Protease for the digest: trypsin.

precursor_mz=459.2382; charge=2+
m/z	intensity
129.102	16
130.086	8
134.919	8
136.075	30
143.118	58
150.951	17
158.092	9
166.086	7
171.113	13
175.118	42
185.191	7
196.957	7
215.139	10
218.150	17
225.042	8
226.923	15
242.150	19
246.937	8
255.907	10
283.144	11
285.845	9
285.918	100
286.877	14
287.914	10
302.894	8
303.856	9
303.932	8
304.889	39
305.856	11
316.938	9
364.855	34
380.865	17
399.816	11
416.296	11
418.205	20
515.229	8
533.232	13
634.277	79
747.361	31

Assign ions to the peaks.
143.118 a2, 158.092 y1-17, 171.113 b2, 175.118 y1, 418.205 y3, 533.232 y4, 634.277 y5, 747.361 y6

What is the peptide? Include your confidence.
GLITDNER [very high, 99%]

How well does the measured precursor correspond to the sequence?
Computed m/z 459.2380, giving +0.5 ppm error.